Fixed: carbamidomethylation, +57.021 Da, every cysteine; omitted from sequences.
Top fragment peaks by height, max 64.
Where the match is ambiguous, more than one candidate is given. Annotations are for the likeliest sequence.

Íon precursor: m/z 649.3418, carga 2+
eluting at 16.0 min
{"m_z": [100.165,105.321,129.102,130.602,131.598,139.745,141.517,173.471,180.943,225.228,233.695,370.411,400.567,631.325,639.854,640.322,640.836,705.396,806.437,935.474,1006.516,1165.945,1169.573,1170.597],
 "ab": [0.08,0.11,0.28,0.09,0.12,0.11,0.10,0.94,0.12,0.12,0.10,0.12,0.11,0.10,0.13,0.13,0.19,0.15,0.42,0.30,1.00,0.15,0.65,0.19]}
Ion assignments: y6 (705.396), y7 (806.437), y8 (935.474), y9 (1006.516), y10 (1169.573), parent-17^2+ (640.836)
First choice: KYAETTQSITR (almost certain, 99%)
Precursor mass error: +1.3 ppm; Bond coverage: 5 of 10; Order taken from the database: T6-R11

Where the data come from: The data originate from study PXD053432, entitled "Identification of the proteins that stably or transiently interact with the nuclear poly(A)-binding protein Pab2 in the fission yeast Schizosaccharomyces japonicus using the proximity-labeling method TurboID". The material is from Schizosaccharomyces japonicus. Conditions of this sample: material: vegetative cells; genotype: Pab2-TurboID fusion; treatment: bait: Pab2-TurboID proximity labeling; extract: streptavidin enrichment of biotinylated proteins. The sample was digested using trypsin. Run on Orbitrap Fusion, fragmented with HCD.